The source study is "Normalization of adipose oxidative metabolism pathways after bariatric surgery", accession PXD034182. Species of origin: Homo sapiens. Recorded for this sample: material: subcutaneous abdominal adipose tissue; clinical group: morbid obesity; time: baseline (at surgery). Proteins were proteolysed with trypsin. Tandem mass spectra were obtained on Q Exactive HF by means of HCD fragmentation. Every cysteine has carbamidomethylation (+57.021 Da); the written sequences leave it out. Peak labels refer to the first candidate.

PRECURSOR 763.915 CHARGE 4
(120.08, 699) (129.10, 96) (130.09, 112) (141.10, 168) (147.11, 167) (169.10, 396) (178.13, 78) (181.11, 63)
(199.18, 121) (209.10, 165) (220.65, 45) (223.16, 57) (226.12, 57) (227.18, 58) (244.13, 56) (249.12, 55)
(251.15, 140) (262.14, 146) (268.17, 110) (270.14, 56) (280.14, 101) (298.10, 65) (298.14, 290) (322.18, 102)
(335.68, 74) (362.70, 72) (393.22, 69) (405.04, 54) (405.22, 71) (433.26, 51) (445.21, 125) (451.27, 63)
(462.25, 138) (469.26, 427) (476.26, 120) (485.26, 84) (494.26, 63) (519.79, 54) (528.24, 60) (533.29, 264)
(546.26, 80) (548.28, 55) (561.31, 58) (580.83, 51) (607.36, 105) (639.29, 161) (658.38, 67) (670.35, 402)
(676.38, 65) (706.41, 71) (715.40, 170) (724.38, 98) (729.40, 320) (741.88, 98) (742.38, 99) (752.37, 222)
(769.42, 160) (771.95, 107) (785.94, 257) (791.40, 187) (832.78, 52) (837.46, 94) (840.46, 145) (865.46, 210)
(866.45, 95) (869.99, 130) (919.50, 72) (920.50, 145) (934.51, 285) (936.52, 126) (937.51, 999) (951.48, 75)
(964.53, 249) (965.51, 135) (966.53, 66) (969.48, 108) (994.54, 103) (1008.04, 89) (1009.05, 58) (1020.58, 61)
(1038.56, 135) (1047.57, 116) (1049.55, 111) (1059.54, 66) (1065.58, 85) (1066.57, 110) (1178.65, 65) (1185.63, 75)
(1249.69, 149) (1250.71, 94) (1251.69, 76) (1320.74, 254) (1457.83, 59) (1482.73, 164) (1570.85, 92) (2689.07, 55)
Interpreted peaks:
147.11 → y1
262.14 → y2
462.25 → y4
533.29 → y5
670.35 → y6
335.68 → y6²⁺
769.42 → y7
840.46 → y8
937.51 → y9
469.26 → y9²⁺
1038.56 → y10
519.79 → y10²⁺
1185.63 → y11
741.88 → y14²⁺
994.54 → y19²⁺
227.18 → b2
639.29 → b5
752.37 → b6
865.46 → b7
964.53 → b8
1065.58 → b9
1178.65 → b10
1249.69 → b11
1320.74 → b12
729.40 → b13²⁺
1570.85 → b14
785.94 → b14²⁺
869.99 → b16²⁺
934.51 → b17²⁺
1008.04 → b18²⁺
129.10 → y1-H2O
130.09 → y1-NH3
244.13 → y2-H2O
919.50 → y9-H2O
1047.57 → b9-H2O
580.83 → b10-H2O²⁺
1049.55 → b19-H2O²⁺
1251.69 → b23-H2O²⁺
199.18 → a2
724.38 → a6
141.10 → PA-CO internal
169.10 → PA internal
181.11 → AH-CO internal
209.10 → AH internal
223.16 → HL-CO internal
249.12 → FT internal
251.15 → HL internal
268.17 → PAV internal
270.14 → TPA internal
280.14 → AAH internal
298.14 → PAE internal
393.22 → LAAH internal
405.22 → PAVH internal
445.21 → PAEF internal
476.26 → PAVHA internal
546.26 → PAEFT internal
120.08 → immonium F
742.38 → y14²⁺ M+1
1066.57 → b9 M+1
Interpretation: LLS[Formyl]HCLLVTLAAHLPAEFTPAVHASLDK (medium); else LLSHCLLVT[Formyl]LAAHLPAEFTPAVHASLDK (very low)
Positional isomers that this scan does not fully resolve.